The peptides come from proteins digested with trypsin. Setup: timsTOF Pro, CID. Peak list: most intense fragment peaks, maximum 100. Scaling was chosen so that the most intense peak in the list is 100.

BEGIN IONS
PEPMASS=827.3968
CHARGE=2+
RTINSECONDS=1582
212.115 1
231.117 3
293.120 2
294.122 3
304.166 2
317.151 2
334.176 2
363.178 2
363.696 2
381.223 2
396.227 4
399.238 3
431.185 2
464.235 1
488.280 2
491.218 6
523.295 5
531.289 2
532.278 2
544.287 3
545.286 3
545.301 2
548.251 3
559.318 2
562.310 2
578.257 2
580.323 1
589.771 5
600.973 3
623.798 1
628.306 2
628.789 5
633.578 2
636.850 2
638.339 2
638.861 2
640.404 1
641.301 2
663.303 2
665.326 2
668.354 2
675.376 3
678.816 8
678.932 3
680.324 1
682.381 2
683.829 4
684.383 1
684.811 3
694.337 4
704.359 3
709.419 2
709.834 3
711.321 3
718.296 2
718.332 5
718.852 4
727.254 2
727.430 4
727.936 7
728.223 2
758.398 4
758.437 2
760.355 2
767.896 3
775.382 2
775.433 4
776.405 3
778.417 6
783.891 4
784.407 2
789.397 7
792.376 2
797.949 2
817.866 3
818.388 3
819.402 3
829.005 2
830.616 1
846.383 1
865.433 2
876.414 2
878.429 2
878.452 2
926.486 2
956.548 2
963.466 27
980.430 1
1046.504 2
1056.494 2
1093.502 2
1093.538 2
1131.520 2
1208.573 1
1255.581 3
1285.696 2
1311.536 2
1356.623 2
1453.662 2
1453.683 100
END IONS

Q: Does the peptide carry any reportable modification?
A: Negative.

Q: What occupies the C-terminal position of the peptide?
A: The residue is lysine (K).

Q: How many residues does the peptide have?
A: 14 residues in total.

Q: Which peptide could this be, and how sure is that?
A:
1. SLPTYESSHEFQTK, confident, 99%

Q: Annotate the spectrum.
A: 523.295 y(4), 789.397 y(6), 963.466 y(8), 1255.581 y(10), 1356.623 y(11), 678.816 y(11)^2, 1453.662 y(12), 783.891 y(13)^2, 1131.520 b(10), 718.332 y(12)-18^2, 775.382 y(13)-17^2, 381.223 b(4)-18, 544.287 b(5)-18, 760.355 b(7)-18, 818.388 p-18^2

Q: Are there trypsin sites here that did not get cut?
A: No.